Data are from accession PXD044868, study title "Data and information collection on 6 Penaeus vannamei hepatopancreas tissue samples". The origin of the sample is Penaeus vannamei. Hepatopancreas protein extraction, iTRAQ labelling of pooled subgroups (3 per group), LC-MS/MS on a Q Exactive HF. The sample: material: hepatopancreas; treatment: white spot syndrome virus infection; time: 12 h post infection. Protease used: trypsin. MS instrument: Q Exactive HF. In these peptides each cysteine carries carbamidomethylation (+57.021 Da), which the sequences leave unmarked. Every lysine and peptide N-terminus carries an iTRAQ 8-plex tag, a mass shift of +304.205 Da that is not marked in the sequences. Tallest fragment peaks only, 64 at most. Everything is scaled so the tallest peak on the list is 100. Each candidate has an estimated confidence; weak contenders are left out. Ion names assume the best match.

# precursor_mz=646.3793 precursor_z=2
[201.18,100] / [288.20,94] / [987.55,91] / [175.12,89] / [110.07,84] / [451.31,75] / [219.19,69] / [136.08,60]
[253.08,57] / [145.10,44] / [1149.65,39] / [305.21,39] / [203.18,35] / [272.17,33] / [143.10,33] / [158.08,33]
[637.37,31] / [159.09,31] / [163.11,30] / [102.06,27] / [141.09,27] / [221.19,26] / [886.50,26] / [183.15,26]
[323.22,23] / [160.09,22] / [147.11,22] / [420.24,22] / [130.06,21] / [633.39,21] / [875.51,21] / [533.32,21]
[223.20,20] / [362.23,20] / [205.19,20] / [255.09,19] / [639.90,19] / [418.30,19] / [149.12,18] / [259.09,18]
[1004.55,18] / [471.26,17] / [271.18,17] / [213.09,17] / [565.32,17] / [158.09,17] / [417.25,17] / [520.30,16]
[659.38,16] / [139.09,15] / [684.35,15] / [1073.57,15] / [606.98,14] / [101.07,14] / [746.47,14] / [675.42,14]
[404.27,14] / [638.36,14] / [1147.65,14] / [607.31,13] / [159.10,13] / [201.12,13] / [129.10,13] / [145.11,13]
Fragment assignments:
mz,ion
102.06,immonium E
158.09,y1-17
175.12,y1
271.18,y2-17
288.20,y2
417.25,y3
520.30,b2
633.39,b3
637.37,precursor-18(2+)
659.38,y5
746.47,b4
875.51,b5
886.50,y7
987.55,b6-17
1004.55,b6
Best hit: TNILEELR
Probability correct: 0.99
Explained intensity: 27% | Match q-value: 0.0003 | Source protein: Estrogen sulfotransferase (C7M84_007804, A0A423TBD3) | Order not fixed by the main ion series: none